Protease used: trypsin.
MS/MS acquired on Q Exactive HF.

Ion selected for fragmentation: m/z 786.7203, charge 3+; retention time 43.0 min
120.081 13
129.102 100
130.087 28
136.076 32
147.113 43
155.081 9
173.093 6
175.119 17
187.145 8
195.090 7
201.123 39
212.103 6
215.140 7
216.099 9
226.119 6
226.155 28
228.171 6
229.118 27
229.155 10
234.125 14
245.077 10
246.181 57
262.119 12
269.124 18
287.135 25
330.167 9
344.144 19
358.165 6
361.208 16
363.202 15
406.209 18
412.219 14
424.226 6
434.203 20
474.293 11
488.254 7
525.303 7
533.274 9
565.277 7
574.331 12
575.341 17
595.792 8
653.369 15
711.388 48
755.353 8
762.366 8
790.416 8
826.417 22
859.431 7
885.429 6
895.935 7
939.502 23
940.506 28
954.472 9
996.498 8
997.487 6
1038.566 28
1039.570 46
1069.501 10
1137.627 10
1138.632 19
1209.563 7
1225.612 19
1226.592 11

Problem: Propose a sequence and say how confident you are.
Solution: VEDPKADLQHGVDESYTLDVK 0.99

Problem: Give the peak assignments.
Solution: 129.10 = y1-H2O; 130.09 = y1-NH3; 136.08 = Imm-Y; 147.11 = y1; 201.12 = a2; 228.17 = y2-H2O; 229.12 = b2; 229.16 = y2-NH3; 246.18 = y2; 330.17 = internal TLD; 344.14 = b3; 361.21 = y3; 412.22 = internal DPKA; 474.29 = y4; 525.30 = internal PKADL; 575.34 = y5; 595.79 = b11^2; 755.35 = b7; 954.47 = y8; 996.50 = b9; 1069.50 = y9

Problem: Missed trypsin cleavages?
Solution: 1 altogether: after K5.

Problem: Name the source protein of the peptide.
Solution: Beta-hexosaminidase (AFUA_8G05020, Q4WCB5, Aspergillus fumigatus), residues 113 to 133.

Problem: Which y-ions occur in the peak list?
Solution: y1, y2, y3, y4, y5, y8 and y9.